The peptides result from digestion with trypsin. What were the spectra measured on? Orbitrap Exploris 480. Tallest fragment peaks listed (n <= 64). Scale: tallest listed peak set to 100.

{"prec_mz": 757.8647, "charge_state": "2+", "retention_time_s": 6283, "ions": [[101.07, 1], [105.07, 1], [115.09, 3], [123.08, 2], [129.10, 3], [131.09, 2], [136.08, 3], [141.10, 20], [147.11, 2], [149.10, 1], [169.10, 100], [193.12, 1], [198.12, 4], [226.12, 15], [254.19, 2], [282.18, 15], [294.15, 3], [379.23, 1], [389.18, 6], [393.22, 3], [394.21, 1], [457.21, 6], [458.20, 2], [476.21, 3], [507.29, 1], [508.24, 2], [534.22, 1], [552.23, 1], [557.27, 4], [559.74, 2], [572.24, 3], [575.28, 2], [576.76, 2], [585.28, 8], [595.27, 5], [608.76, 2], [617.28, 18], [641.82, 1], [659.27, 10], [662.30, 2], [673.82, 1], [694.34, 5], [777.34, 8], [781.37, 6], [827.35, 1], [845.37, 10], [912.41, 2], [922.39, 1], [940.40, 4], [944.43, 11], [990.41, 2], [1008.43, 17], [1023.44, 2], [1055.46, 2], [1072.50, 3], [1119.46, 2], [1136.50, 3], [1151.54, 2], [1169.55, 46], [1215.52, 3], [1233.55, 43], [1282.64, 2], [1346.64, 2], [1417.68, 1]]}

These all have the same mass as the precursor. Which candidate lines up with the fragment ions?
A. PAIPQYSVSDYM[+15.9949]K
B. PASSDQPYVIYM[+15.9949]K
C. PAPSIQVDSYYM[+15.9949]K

Answer: A
Series b and y, matched ions: 17 for A, 7 for B and 7 for C.

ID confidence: near certain, 99%
Assigned peaks: {"y1 +K": 147.11, "y2 +M[+15.9949]": 294.15, "y3 +Y": 457.21, "y4 +D": 572.24, "y5 +S": 659.27, "y7 +SV": 845.37, "y8 +Y": 1008.43, "y9 +Q": 1136.50, "y10 +P": 1233.55, "y10++": 617.28, "y11 +I": 1346.64, "y11++": 673.82, "y12 +A": 1417.68, "b2 +PA": 169.10, "b3 +I": 282.18, "b4 +P": 379.23, "b5 +Q": 507.29, "y1-H2O": 129.10, "y4-CH4SO": 508.24, "y5-CH4SO": 595.27, "y6-CH4SO": 694.34, "y7-CH4SO": 781.37, "y7-H2O": 827.35, "y8-CH4SO": 944.43, "y8-H2O": 990.41, "y9-CH4SO": 1072.50, "y9-NH3": 1119.46, "y9-H2O++": 559.74, "y10-CH4SO": 1169.55, "y10-H2O": 1215.52, "y10-CH4SO++": 585.28, "y10-NH3++": 608.76, "y11-CH4SO++": 641.82, "a2": 141.10, "a3": 254.19, "internal PQ-CO": 198.12, "internal PQ": 226.12, "internal PQY": 389.18, "internal PQYS": 476.21, "internal PQYSV": 575.28, "Imm-Q": 101.07, "Imm-Y": 136.08}